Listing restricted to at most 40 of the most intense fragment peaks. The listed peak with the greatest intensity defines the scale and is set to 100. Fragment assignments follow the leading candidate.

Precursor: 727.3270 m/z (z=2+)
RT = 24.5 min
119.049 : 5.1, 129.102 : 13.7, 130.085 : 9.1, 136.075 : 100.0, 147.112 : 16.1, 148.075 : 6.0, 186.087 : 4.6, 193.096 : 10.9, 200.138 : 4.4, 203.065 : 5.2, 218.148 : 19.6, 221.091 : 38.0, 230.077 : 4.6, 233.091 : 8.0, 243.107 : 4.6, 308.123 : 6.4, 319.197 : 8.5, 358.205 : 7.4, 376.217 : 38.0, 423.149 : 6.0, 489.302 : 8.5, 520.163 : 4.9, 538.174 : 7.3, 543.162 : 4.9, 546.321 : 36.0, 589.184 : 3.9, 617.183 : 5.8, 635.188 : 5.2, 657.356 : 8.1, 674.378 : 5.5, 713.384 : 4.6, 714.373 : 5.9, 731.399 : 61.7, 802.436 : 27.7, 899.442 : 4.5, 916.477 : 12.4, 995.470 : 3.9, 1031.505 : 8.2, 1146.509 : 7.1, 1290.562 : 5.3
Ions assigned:
y1-H2O	129.102
y1-NH3	130.085
imm(Y)	136.075
y1	147.112
int NA	186.087
a2	193.096
y2-H2O	200.138
int SN(deam)	203.065
y2	218.148
b2	221.091
int DN	230.077
int NAG	243.107
b3	308.123
y3	319.197
y4-H2O	358.205
y4	376.217
b4	423.149
y5	489.302
b5-H2O	520.163
b5	538.174
y6	546.321
b6-NH3	635.188
y7-NH3	657.356
y7	674.378
y8-H2O	713.384
y8-NH3	714.373
y8	731.399
y9	802.436
y10-NH3	899.442
y10	916.477
y11	1031.505
Match: YGSN(deam)DNAGQGLGTAK - near certain, 99%
Monoisotopic mass: 1452.6481 Da
Mass error: -5.9 ppm
Intensity explained: 91%
Bond coverage: 13 of 14
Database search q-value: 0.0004
Precursor neutral mass: 1452.639 Da
Residues whose order the peaks leave open: Y1-G2

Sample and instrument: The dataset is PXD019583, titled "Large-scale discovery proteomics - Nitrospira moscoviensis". Sample from Nitrospira moscoviensis. Sample details: run type: fraction series; strain: M-1; genome: NZ_CP011801.1; material: cells; medium: NOB mineral salts medium with nitrite; setting: membrane bioreactor, steady state; extract: soluble protein fraction, high pH reversed-phase fractionated; fraction: high pH fraction 2. Digestion enzyme: trypsin. Spectra from Q Exactive.